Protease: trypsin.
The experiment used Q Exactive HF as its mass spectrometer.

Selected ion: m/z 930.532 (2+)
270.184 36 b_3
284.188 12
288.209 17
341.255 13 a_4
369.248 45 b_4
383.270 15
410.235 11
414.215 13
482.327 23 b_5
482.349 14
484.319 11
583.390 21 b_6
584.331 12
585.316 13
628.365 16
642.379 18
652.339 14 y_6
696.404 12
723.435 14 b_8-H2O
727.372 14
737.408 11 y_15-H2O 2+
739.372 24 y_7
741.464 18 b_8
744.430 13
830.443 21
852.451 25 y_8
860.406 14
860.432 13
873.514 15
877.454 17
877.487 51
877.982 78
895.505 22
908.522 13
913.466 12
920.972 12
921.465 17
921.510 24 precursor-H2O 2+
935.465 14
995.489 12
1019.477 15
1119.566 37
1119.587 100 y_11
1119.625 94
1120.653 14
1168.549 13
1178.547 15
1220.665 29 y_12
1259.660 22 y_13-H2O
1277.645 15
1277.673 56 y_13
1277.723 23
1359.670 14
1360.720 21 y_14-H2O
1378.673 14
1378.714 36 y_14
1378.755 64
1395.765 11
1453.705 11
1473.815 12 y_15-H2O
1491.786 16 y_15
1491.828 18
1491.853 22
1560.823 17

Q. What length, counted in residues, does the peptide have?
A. Length: 19 residues.

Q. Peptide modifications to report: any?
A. None to report.

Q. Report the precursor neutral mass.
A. Evaluating 2 × (m/z − 1.00728) gives 1859.049 Da.

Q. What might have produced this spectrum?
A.
1. AVVVITGTPGILSGGYDLK (confidence 99%)

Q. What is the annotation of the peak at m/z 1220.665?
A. m/z 1220.665 is due to y_12, that is, the last 12 residues (TPGILSGGYDLK), charge 1+.

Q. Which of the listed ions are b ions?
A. b3, b4, b5, b6 and b8.

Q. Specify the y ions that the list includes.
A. y6, y7, y8, y11, y12, y13, y14 and y15.

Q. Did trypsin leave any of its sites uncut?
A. It has none.